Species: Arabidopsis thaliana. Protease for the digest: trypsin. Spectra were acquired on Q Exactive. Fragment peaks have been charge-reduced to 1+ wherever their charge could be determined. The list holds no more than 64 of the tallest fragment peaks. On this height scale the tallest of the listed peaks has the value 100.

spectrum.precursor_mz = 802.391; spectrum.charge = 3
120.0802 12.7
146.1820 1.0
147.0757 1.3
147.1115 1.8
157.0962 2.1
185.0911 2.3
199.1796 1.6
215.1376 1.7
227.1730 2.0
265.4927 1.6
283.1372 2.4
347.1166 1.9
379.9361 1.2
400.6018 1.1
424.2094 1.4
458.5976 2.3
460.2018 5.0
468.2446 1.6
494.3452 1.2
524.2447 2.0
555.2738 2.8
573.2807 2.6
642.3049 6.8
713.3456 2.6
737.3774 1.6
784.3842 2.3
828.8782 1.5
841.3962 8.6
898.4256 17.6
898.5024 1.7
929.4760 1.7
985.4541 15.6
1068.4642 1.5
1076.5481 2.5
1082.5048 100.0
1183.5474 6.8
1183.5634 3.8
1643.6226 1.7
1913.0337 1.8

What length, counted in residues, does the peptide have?
25 residues in total.

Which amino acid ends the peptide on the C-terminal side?
Lysine, K.

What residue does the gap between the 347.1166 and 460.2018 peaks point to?
The gap is 113.0852, which matches leucine or isoleucine (L/I), residue mass 113.0841.

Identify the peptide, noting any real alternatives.
SSGDLLLNGAFFTPSGGAASSSYAK
Posterior probability: 99%
Alternatives: none

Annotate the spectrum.
120.0802 -> imm F, 147.0757 -> a(2), 147.1115 -> y(1), 157.0962 -> int. PS-CO, 185.0911 -> int. PS, 199.1796 -> int. LL-CO, 227.1730 -> int. LL, 347.1166 -> b(4), 460.2018 -> b(5), 468.2446 -> y(4), 555.2738 -> y(5), 573.2807 -> b(6), 642.3049 -> y(6), 713.3456 -> y(7), 784.3842 -> y(8), 841.3962 -> y(9), 898.4256 -> y(10), 985.4541 -> y(11), 1082.5048 -> y(12), 1183.5634 -> y(13)

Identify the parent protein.
Probable pectate lyase 18 (At4g24780, Q9C5M8), residues 354 to 378; it is shared, with other genes numbering 1.

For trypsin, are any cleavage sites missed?
No.

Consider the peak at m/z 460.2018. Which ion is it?
Ion b(5) is the peak at m/z 460.2018: the first 5 residues (SSGDL), charge 1+.